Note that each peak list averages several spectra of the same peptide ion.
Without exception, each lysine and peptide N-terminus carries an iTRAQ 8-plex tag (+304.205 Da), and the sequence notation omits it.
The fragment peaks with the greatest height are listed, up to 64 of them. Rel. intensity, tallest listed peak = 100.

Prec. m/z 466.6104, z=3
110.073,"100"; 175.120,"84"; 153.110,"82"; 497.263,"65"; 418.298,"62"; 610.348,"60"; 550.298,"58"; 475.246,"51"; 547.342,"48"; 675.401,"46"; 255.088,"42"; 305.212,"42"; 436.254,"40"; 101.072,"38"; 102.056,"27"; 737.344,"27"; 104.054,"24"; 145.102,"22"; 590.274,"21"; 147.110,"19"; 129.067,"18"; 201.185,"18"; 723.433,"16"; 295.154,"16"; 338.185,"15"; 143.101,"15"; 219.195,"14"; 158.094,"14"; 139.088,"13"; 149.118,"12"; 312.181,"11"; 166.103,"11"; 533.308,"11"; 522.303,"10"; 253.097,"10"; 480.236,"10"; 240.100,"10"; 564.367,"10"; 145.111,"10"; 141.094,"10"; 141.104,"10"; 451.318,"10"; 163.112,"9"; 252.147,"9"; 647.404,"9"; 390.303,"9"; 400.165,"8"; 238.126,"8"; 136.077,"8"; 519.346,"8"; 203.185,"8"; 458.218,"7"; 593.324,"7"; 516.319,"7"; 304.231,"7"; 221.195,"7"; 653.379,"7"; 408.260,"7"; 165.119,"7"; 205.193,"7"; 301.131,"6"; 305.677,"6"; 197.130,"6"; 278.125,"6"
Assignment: LEQILGQHR (firm, 99%)
Modifications: only the fixed ones
Molecular formula: C54[13C]7H104N19[15N]O17
Monoisotopic mass: 1396.8094 Da
Intensity explained: 49%
Protein: Glutathionyl-hydroquinone reductase YqjG (yqjG, P42620)
Taxon: Escherichia coli
Stretches of unproven order: G6-Q7
Annotated peaks: 110.07 = imm. H, 175.12 = y1+, 497.26 = y4+, 418.30 = b1+, 610.35 = y5+, 547.34 = b2+, 675.40 = b3+, 305.21 = intact tag, 101.07 = imm. Q, 102.06 = imm. E, 723.43 = y6+, 295.15 = y2-NH3+, 158.09 = y1-NH3+, 312.18 = y2+, 480.24 = y4-NH3+, 647.40 = a3+, 390.30 = a1+, 519.35 = a2+, 593.32 = y5-NH3+, 305.68 = y5++

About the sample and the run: Organism of origin: Escherichia coli. Ions fragmented via HCD.